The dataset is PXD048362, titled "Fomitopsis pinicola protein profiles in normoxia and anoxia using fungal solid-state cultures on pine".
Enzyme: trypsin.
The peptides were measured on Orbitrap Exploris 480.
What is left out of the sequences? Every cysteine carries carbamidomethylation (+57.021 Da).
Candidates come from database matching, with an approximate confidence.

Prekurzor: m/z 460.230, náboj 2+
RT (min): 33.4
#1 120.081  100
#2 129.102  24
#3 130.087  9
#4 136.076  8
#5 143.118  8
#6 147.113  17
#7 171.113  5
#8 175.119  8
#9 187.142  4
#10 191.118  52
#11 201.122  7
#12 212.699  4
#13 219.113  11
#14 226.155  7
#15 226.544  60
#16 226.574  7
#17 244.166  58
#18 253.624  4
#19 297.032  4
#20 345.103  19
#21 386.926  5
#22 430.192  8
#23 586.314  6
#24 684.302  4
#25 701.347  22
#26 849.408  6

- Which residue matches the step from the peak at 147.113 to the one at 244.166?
  The gap is 97.053, which matches proline (P), residue mass 97.053.

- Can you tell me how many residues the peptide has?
  It has 8 residues.

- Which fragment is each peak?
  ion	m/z
y1 +K	147.11
y2 +P	244.17
y6	701.35
b2 +AF	219.11
y1-18	129.10
y1-17	130.09
y2-18	226.16
a2	191.12
internal DDN	345.10
imm F	120.08

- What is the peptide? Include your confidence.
  AFDDNIPK, probability 99%

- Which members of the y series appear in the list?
  y1, y2 and y6.